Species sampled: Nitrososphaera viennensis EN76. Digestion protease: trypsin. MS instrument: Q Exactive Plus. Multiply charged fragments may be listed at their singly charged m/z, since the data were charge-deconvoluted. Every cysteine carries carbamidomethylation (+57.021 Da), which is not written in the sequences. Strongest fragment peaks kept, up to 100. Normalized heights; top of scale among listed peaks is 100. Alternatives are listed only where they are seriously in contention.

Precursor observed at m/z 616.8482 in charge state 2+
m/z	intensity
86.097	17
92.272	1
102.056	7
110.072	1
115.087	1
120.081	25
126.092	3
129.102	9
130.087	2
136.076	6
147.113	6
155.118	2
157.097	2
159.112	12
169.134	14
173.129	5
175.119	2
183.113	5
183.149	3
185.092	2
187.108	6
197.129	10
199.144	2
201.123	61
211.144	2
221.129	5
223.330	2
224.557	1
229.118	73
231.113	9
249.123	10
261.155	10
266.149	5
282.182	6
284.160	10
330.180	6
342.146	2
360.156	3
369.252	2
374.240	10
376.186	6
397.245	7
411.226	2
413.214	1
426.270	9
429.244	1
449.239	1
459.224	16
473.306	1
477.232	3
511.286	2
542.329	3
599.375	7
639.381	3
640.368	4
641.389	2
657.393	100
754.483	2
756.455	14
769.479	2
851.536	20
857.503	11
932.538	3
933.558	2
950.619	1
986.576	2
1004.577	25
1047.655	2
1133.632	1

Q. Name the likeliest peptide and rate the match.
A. VEFTVPSVLNK
Probability correct: 99%

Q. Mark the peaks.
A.
m/z 86.097: immonium L/I
m/z 102.056: immonium E
m/z 120.081: immonium F
m/z 129.102: y1-H2O
m/z 130.087: y1-NH3
m/z 147.113: y1
m/z 157.097: int. PS-CO
m/z 159.112: int. SV-CO
m/z 169.134: int. VP-CO
m/z 185.092: int. PS
m/z 187.108: int. SV
m/z 197.129: int. VP
m/z 201.123: a2
m/z 221.129: int. FT-CO
m/z 229.118: b2
m/z 231.113: int. FT-H2O
m/z 249.123: int. FT
m/z 261.155: y2
m/z 266.149: int. VPS-H2O
m/z 284.160: int. VPS
m/z 374.240: y3
m/z 376.186: b3
m/z 397.245: int. PSVL
m/z 449.239: a4
m/z 459.224: b4-H2O
m/z 473.306: y4
m/z 477.232: b4
m/z 511.286: int. PSVLN
m/z 542.329: y5-H2O
m/z 639.381: y6-H2O
m/z 640.368: y6-NH3
m/z 657.393: y6
m/z 756.455: y7
m/z 857.503: y8
m/z 986.576: y9-H2O
m/z 1004.577: y9

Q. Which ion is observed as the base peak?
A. m/z 657.393 is identified as y6, representing the last 6 residues (PSVLNK), charge 1+.